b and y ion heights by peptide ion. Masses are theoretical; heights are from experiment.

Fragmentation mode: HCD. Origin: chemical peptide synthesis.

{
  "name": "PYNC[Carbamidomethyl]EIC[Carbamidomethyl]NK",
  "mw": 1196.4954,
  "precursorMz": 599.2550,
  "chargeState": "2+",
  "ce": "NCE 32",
  "mz_array": [147.113, 261.123, 261.156, 375.166, 412.175, 421.186, 469.197, 534.270, 535.197, 550.729, 663.313, 664.240, 777.324, 823.344, 937.387, 1051.397, 1100.450],
  "intensity_array": [14, 53, 28, 30, 2, 62, 3, 33, 9, 4, 18, 26, 13, 38, 100, 1, 59],
  "assignment": ["y_1", "b_2", "y_2", "b_3", "y_6(2+)", "y_3", "y_7(2+)", "y_4", "b_4", "y_8(2+)", "y_5", "b_5", "b_6", "y_6", "y_7", "b_8", "y_8"]
}

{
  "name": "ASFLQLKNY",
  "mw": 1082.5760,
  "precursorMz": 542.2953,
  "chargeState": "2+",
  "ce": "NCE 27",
  "mz_array": [159.076, 182.081, 296.124, 306.145, 333.184, 389.727, 419.229, 424.219, 451.758, 463.261, 506.777, 537.303, 547.287, 660.372, 665.362, 778.446, 788.466, 902.509, 925.514, 1012.546],
  "intensity_array": [22, 100, 30, 26, 2, 6, 12, 43, 6, 16, 4, 49, 10, 13, 69, 75, 20, 41, 33, 13],
  "assignment": ["b_2", "y_1", "y_2", "b_3", "y_5(2+)", "y_6(2+)", "b_4", "y_3", "b_8(2+)", "y_7(2+)", "y_8(2+)", "y_4", "b_5", "b_6", "y_5", "y_6", "b_7", "b_8", "y_7", "y_8"]
}

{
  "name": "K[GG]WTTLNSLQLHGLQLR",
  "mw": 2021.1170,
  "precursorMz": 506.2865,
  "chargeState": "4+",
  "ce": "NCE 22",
  "mz_array": [175.119, 265.640, 316.164, 359.889, 362.217, 372.706, 388.900, 418.759, 426.914, 429.224, 429.727, 464.609, 473.243, 482.788, 498.291, 530.272, 531.974, 539.330, 582.846, 586.367, 631.320, 639.867, 696.410, 723.426, 744.404, 746.933, 797.457, 836.510, 858.447, 945.479],
  "intensity_array": [1, 1, 2, 2, 1, 3, 2, 3, 6, 5, 4, 2, 4, 12, 3, 5, 2, 20, 46, 4, 41, 100, 11, 4, 13, 6, 1, 2, 3, 2],
  "assignment": ["y_1", "b_3(2+)", "b_4(2+)", "y_9(3+)", "y_6(2+)", "b_5(2+)", "y_10(3+)", "y_7(2+)", "y_11(3+)", "b_2", "b_6(2+)", "y_12(3+)", "b_7(2+)", "y_8(2+)", "y_13(3+)", "b_3", "y_14(3+)", "y_9(2+)", "y_10(2+)", "y_5", "b_4", "y_11(2+)", "y_12(2+)", "y_6", "b_5", "y_13(2+)", "y_14(2+)", "y_7", "b_6", "b_7"]
}

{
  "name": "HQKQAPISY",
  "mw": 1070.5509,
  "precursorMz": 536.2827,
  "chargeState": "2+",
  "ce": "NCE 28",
  "mz_array": [182.081, 266.125, 269.113, 297.161, 345.688, 382.197, 394.220, 402.230, 445.746, 479.250, 522.278, 550.287, 593.315, 690.368, 803.452, 806.441, 890.484, 934.499],
  "intensity_array": [36, 23, 59, 3, 26, 4, 9, 100, 62, 30, 7, 8, 47, 4, 49, 24, 8, 20],
  "assignment": ["y_1", "b_2", "y_2", "b_5(2+)", "b_6(2+)", "y_3", "b_3", "b_7(2+)", "b_8(2+)", "y_4", "b_4", "y_5", "b_5", "b_6", "b_7", "y_7", "b_8", "y_8"]
}

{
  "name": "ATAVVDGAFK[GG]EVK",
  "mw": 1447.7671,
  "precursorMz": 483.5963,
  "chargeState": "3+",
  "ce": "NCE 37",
  "mz_array": [147.113, 173.092, 244.129, 246.181, 375.224, 504.261, 617.362, 764.430, 835.467, 892.489, 1007.516, 1106.584],
  "intensity_array": [52, 74, 10, 27, 26, 9, 67, 56, 23, 74, 100, 39],
  "assignment": ["y_1", "b_2", "b_3", "y_2", "y_3", "y_8(2+)", "y_4", "y_5", "y_6", "y_7", "y_8", "y_9"]
}